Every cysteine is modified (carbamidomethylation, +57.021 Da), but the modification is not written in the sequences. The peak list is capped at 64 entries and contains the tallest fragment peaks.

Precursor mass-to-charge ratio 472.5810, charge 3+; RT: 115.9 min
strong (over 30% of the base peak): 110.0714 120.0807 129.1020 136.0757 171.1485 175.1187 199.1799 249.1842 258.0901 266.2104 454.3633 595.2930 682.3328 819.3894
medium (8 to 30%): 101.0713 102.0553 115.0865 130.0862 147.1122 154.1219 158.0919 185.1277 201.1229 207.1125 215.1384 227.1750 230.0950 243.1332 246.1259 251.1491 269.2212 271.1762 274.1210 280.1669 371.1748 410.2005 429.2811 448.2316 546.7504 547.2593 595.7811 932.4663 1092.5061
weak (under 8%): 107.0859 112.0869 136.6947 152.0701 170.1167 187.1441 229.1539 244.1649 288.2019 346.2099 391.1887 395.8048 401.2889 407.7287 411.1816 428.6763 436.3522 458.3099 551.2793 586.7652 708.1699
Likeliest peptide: LLPCLHSFCLR
Estimated probability: 0.99
Not ruled out: none
Formula: C63H102N18O15S2 | Calculated monoisotopic mass: 1414.7213 Da | Share of listed intensity explained: 52% | Cleavages seen: 9 of 10 | Protein: E3 ubiquitin-protein ligase TRIM33 (TRIM33, Q9UPN9) | Position in protein: 142-152 | Stretches of unproven order: none
Marked peaks: 110.07 [immonium H]; 112.09 [immonium R-NH3]; 120.08 [immonium F]; 158.09 [y1-NH3]; 175.12 [y1]; 199.18 [a2]; 227.18 [b2]; 230.10 [int PC-CO]; 246.13 [int CL-CO]; 251.15 [int LH]; 258.09 [int PC]; 271.18 [y2-NH3]; 274.12 [int CL]; 288.20 [y2]; 371.17 [int LPC]; 410.20 [y6++]; 411.18 [int CLH]; 448.23 [y3]; 546.75 [y8++]; 586.77 [y9-NH3++]; 595.29 [y4]; 682.33 [y5]; 819.39 [y6]; 932.47 [y7]; 1092.51 [y8]

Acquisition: Source species: Homo sapiens. Conditions of this sample: strain: HUVEC (primary human umbilical vein endothelial cells); material: endothelial cells; treatment: interleukin 1-beta; extract: nuclear protein fraction; method: label-free DDA, Q Exactive. Digestion: trypsin. These are HCD spectra.